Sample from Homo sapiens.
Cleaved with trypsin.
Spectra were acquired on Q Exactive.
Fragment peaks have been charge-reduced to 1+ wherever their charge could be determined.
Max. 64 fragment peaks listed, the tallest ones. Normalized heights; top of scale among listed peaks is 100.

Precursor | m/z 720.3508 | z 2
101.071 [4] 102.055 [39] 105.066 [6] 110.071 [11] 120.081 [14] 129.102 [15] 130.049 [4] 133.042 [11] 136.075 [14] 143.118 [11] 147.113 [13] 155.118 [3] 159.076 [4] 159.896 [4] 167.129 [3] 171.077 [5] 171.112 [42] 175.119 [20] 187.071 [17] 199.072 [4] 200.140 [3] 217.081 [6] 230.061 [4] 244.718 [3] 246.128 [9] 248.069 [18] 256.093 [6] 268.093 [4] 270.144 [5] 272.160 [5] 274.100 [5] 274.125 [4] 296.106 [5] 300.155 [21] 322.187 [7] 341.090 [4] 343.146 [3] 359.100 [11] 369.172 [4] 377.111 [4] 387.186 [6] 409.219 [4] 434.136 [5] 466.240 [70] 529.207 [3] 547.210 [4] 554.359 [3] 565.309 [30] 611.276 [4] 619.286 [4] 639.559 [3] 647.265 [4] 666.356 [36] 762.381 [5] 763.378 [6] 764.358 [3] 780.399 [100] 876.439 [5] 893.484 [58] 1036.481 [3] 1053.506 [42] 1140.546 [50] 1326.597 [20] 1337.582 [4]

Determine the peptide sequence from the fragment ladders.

Precursor m/z 720.3508 at 2+ works out to 1438.687 Da neutral mass.

y series | from C-terminus | start H2O + H+ (19.018):
y1 175.119: +156.101 = R
y2 322.187: +147.068 = F
y3 409.219: +87.032 = S
y4 466.240: +57.021 = G
y5 565.309: +99.069 = V
y6 666.356: +101.047 = T
y7 780.399: +114.043 = N
y8 893.484: +113.085 = L/I
y9 1053.506: +160.022 = C(+57.02)
y10 1140.546: +87.040 = S
y12 1326.597: +186.051 = a mass that would fit A + D, or E + G
What remains between the final y ion and the whole peptide (MH+)? 113.10 = L/I

b ions: N-terminus first, starting mass one proton (1.007):
b2 171.112: +170.105 = a mass that would fit A + V, or G + L/I
b3 300.155: +129.043 = E
b4 387.186: +87.031 = S

Across the two ladders, b 171.112 to the complement of y 1326.597: 57.01 = G

The spectrum matches LGESC[Carbamidomethyl]INTVGSFR, whose calculated mass is 1438.687 Da. Telling L from I takes more than these masses.

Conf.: 99%
Peak assignments: 102.055 is imm(E), 120.081 is imm(F), 133.042 is imm(C(cam)), 143.118 is a2, 159.076 is int GE-CO, 171.112 is b2, 175.119 is y1, 187.071 is int GE, 199.072 is int ES-H2O, 217.081 is int ES, 230.061 is int SC[Carbamidomethyl]-H2O, 248.069 is int SC[Carbamidomethyl], 272.160 is a3, 300.155 is b3, 322.187 is y2, 359.100 is int ESC[Carbamidomethyl]-H2O, 369.172 is b4-H2O, 377.111 is int ESC[Carbamidomethyl], 387.186 is b4, 409.219 is y3, 434.136 is int GESC[Carbamidomethyl], 466.240 is y4, 529.207 is b5-H2O, 565.309 is y5, 666.356 is y6, 762.381 is y7-H2O, 763.378 is y7-NH3, 780.399 is y7, 893.484 is y8, 1036.481 is y9-NH3, 1053.506 is y9, 1140.546 is y10, 1326.597 is y12